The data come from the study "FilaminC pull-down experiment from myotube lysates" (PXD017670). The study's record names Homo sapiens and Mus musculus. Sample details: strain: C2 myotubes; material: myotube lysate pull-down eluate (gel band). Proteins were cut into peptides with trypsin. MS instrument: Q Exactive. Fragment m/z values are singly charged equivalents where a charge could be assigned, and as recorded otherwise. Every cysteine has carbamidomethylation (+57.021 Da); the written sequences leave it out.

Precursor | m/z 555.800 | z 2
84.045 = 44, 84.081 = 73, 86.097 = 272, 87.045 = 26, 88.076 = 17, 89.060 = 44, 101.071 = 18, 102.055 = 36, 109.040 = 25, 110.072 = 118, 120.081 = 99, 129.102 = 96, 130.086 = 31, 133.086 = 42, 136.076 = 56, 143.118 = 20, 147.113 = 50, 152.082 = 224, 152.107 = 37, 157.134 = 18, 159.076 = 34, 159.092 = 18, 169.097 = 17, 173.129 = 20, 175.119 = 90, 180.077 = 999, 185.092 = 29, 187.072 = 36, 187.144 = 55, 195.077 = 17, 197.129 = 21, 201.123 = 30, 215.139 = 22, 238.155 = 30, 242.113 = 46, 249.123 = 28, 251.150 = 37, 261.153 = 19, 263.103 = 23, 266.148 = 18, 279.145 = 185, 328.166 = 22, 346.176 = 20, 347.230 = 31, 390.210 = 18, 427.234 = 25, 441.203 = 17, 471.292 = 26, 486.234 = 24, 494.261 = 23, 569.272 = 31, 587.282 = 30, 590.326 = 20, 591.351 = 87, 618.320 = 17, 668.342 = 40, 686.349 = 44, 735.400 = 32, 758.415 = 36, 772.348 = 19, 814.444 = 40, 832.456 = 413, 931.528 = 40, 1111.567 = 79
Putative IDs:
- (+42.01)-HVPGSPFTVK | 0.90
Molecular formula: C52H79N13O14
Bonds covered: 6 of 9
Observed mass: 1109.585 Da
Peak identities: 147.113: y1, 347.230: y3, 591.351: y5, 735.400: y7, 832.456: y8, 931.528: y9, 180.077: b1, 279.145: b2, 129.102: y1-H2O, 130.086: y1-NH3, 814.444: y8-H2O, 152.082: a1, 251.150: a2, 173.129: int TV-CO, 185.092: int SP, 197.129: int VP, 201.123: int TV, 242.113: int PGS, 249.123: int FT, 328.166: int PFT-H2O, 346.176: int PFT, 486.234: int PGSPF, 587.282: int PGSPFT, 84.081: immonium K-NH3, 110.072: immonium H, 120.081: immonium F